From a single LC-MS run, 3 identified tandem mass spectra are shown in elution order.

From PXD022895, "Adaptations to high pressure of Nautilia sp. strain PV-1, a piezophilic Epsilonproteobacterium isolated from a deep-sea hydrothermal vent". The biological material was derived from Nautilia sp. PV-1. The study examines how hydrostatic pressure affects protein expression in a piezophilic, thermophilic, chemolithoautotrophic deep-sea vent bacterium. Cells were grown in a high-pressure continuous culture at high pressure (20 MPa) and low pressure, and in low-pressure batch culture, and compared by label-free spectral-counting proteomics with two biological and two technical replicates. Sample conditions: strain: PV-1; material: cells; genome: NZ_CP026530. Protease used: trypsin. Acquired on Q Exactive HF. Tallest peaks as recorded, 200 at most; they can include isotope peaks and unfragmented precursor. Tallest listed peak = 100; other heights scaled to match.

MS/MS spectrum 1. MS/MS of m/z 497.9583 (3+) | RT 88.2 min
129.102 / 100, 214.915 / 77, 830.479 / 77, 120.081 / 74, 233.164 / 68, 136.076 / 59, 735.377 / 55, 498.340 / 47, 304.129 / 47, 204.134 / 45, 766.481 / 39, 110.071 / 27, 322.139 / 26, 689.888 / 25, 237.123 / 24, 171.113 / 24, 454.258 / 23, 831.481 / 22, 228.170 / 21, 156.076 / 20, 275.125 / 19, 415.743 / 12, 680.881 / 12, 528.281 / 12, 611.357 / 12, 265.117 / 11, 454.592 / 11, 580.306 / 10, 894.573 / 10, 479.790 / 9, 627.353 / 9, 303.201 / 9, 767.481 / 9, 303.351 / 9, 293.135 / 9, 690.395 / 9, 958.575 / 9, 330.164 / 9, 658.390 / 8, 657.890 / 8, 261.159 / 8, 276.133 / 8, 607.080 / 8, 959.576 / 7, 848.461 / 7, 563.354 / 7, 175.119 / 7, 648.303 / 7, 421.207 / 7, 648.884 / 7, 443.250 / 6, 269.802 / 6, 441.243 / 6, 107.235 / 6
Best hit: IGTYVKPGM[Oxidation]ILVGK
Match confidence: very likely
Theoretical neutral mass: 1490.8531 Da; Measured neutral mass: 1490.853 Da
Peak labels: [(129.10, "y1-18"), (136.08, "Y immonium"), (171.11, "b2"), (204.13, "y2"), (303.20, "y3"), (304.13, "int(GTY-18)"), (322.14, "int(GTY)"), (415.74, "y8^2"), (421.21, "int(GTYV)"), (479.79, "y9^2"), (528.28, "int(PGM[Oxidation]IL)"), (627.35, "int(PGM[Oxidation]ILV)"), (657.89, "y13-64^2"), (658.39, "y13-64^2 13C"), (680.88, "y13-18^2"), (689.89, "y13^2"), (690.40, "y13^2 13C"), (766.48, "y8-64"), (767.48, "y8-64 13C"), (830.48, "y8"), (831.48, "y8 13C"), (894.57, "y9-64"), (958.58, "y9"), (959.58, "y9 13C")]

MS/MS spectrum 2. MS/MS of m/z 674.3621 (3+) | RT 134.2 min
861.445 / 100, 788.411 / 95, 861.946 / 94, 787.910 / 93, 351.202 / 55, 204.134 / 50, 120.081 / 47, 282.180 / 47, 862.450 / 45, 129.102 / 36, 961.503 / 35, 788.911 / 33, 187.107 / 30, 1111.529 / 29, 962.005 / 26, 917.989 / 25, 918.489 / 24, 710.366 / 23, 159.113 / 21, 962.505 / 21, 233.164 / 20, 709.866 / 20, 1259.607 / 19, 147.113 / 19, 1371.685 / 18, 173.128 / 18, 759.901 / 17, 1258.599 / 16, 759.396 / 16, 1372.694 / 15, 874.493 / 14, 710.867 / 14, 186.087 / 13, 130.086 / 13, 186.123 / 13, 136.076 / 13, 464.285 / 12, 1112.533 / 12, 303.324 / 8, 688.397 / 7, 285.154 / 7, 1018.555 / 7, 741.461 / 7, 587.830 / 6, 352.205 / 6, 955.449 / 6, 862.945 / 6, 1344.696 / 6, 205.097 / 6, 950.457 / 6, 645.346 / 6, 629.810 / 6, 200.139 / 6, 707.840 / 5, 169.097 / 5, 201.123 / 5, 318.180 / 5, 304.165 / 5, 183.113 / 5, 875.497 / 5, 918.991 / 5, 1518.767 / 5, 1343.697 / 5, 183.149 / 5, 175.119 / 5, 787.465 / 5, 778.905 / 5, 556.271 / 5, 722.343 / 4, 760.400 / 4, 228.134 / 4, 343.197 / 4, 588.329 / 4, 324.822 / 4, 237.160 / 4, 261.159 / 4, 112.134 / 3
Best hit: VSIFGVEDRPGISAEIFGK
Match confidence: near certain
Theoretical neutral mass: 2020.0629 Da; Measured neutral mass: 2020.064 Da
Peak labels: [(120.08, "F immonium"), (129.10, "y1-18"), (130.09, "y1-17"), (147.11, "y1"), (159.11, "a2"), (169.10, "b2-18"), (173.13, "int(SI-28)"), (183.11, "int(SI-18)"), (186.12, "y2-18"), (187.11, "b2"), (201.12, "int(SI)"), (204.13, "y2"), (205.10, "int(FG)"), (233.16, "int(IF-28)"), (261.16, "int(IF)"), (282.18, "b3-18"), (304.17, "int(FGV)"), (318.18, "int(IFG)"), (351.20, "y3"), (352.21, "y3 13C"), (464.29, "y4"), (587.83, "y11^2"), (588.33, "y11^2 13C"), (645.35, "y12^2"), (709.87, "y13^2"), (710.37, "y13^2 13C"), (710.87, "y13^2 13C2"), (759.40, "y14^2"), (759.90, "y14^2 13C"), (760.40, "y14^2 13C2"), (778.91, "y15-18^2"), (787.91, "y15^2"), (788.41, "y15^2 13C"), (788.91, "y15^2 13C2"), (861.45, "y16^2"), (861.95, "y16^2 13C"), (862.45, "y16^2 13C2"), (862.95, "y16^2 13C3"), (917.99, "y17^2"), (918.49, "y17^2 13C"), (918.99, "y17^2 13C2"), (961.50, "y18^2"), (962.01, "y18^2 13C"), (962.51, "y18^2 13C2"), (1018.56, "y10")]

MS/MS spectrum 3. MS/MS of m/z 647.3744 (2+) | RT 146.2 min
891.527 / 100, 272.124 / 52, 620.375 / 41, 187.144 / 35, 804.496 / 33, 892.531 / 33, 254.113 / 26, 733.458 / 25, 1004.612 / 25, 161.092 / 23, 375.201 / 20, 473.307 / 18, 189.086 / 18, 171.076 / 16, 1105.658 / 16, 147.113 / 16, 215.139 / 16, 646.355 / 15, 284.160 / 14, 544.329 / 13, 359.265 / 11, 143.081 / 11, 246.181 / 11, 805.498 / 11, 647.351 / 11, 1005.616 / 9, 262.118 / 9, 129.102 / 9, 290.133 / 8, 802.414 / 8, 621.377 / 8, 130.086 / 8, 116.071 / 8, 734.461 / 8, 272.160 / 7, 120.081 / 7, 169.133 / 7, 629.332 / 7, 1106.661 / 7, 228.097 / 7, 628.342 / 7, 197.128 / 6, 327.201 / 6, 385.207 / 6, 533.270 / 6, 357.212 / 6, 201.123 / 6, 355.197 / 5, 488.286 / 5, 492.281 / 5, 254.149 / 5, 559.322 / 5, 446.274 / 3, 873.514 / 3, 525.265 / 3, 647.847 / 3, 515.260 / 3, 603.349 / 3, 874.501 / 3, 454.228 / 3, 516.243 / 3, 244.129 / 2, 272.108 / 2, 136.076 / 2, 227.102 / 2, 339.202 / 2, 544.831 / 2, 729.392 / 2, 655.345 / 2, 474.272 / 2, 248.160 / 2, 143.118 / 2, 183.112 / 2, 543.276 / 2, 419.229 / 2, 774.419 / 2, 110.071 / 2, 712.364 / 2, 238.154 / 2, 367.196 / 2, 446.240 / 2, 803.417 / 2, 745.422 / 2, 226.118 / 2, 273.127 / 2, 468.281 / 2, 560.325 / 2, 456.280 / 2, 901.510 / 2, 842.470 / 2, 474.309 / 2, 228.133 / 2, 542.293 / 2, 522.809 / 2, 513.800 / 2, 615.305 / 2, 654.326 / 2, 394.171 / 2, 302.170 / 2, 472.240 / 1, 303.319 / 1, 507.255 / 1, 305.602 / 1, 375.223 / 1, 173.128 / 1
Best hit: TSTLSAIFNLVK
Match confidence: near certain
Theoretical neutral mass: 1292.7340 Da; Measured neutral mass: 1292.734 Da
Peak labels: [(120.08, "F immonium"), (129.10, "y1-18"), (130.09, "y1-17"), (147.11, "y1"), (161.09, "a2"), (171.08, "b2-18"), (173.13, "int(LS-28)"), (183.11, "int(LS-18)"), (187.14, "int(TL-28)"), (189.09, "b2"), (197.13, "int(TL-18)"), (201.12, "int(LS)"), (215.14, "int(TL)"), (228.13, "int(NL)"), (246.18, "y2"), (254.15, "int(LSA-18)"), (262.12, "int(FN)"), (272.12, "b3-18"), (272.16, "int(LSA)"), (273.13, "b3-18 13C"), (284.16, "int(STL-18)"), (290.13, "b3"), (302.17, "int(STL)"), (327.20, "int(NLV)"), (359.27, "y3"), (375.20, "int(IFN)"), (385.21, "b4-18"), (419.23, "int(SAIF)"), (446.24, "int(AIFN)"), (456.28, "y4-17"), (472.24, "b5-18"), (473.31, "y4"), (474.27, "int(FNLV)"), (474.31, "y4 13C"), (488.29, "int(IFNL)"), (543.28, "b6-18"), (544.33, "y10-18^2"), (544.83, "y10-18^2 13C"), (603.35, "y5-17"), (620.38, "y5"), (621.38, "y5 13C"), (733.46, "y6"), (734.46, "y6 13C"), (804.50, "y7"), (805.50, "y7 13C"), (873.51, "y8-18"), (874.50, "y8-17"), (891.53, "y8"), (892.53, "y8 13C"), (1004.61, "y9"), (1005.62, "y9 13C"), (1105.66, "y10"), (1106.66, "y10 13C")]